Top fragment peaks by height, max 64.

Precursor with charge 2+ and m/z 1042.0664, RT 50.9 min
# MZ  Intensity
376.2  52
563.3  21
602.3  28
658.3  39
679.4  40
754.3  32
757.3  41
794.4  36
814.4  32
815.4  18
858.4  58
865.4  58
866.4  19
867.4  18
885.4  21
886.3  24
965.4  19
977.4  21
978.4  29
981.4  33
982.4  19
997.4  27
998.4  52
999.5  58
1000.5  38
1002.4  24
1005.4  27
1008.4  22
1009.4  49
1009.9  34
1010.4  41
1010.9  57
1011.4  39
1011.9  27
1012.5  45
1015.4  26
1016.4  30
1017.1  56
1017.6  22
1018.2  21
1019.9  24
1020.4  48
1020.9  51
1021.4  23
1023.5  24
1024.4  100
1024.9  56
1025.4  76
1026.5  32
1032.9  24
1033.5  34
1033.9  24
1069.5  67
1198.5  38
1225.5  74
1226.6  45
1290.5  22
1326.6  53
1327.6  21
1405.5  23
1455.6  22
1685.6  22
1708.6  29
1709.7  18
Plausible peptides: {"(+229.16)-LEGEVTPNSLSTSYK(+229.16)": 0.90}
Error: -3.3 ppm | Intensity explained: 24% | Organism: Homo sapiens | Precursor neutral mass: 2082.118 Da
Peak assignments:
- 376.2: y1
- 814.4: y5
- 1225.5: y9
- 1326.6: y10
- 658.3: b4
- 757.3: b5
- 858.4: b6
- 1069.5: b8
- 997.4: y7-17
- 1032.9: p-18^2
- 815.4: y5 isotope
- 1226.6: y9 isotope
- 1327.6: y10 isotope

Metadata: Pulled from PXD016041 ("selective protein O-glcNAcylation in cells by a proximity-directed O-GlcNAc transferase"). Source organism: Homo sapiens. TMT-labelled desalted peptides; nanoAcquity C18 trap and BEH C18 column, 120 min acetonitrile gradient; Orbitrap Fusion, HCD top-20 with oxonium-ion-triggered EThcD. Proteins were proteolysed with trypsin. Peptides were fragmented with CID and the spectra were recorded on LTQ Orbitrap. Fragment tolerance: 0.5 m/z.